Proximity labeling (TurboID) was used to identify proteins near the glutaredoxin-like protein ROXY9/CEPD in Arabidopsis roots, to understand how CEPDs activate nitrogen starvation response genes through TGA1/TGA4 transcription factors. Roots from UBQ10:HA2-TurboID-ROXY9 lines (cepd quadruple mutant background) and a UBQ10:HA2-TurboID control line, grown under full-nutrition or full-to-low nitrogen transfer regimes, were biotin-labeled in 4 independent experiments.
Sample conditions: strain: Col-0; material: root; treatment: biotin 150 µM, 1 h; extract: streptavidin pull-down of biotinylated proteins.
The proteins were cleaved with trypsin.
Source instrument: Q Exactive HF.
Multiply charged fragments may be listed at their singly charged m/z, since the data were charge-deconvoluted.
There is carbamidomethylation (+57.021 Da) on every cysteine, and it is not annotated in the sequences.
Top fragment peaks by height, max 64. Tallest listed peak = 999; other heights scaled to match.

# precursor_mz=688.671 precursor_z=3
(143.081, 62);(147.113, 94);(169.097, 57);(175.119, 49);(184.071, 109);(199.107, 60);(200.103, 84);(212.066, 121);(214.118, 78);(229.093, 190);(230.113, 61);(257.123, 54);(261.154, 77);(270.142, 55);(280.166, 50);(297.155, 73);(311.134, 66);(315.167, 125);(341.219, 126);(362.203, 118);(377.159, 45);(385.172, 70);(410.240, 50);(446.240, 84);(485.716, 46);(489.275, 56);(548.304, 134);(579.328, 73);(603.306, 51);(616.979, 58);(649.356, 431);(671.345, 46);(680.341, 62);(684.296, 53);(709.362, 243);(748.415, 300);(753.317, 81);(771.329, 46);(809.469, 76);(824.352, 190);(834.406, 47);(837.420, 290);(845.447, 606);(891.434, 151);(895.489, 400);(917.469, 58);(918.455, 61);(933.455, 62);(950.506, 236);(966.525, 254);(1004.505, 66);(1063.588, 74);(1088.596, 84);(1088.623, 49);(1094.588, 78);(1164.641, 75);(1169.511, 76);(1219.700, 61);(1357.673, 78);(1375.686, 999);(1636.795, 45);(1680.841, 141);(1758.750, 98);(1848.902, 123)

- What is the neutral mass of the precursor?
  The expression (m/z − 1.00728) × 3 evaluates to 2062.991 Da.

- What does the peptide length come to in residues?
  The peptide has 20 residues.

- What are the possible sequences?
  * NNPTADASAQQAFVTSVTNK, near certain, 99%

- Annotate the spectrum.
  147.113 (y_1), 261.154 (y_2), 362.203 (y_3), 548.304 (y_5), 649.356 (y_6), 748.415 (y_7), 895.489 (y_8), 966.525 (y_9), 1094.588 (y_10), 918.455 (y_18++), 229.093 (b_2), 684.296 (b_7), 771.329 (b_8), 1169.511 (b_12), 603.306 (y_11-NH3++), 212.066 (b_2-NH3), 753.317 (b_8-H2O), 824.352 (b_9-H2O), 230.113 (internal-ASA), 297.155 (internal-VTN-H2O), 315.167 (internal-VTN), 385.172 (internal-PTAD), 446.240 (internal-QAFV)

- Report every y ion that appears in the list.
  y1, y2, y3, y5, y6, y7, y8, y9, y10 and y18.

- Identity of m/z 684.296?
  Identity of m/z 684.296: b_7 - the first 7 residues (NNPTADA), charge 1+.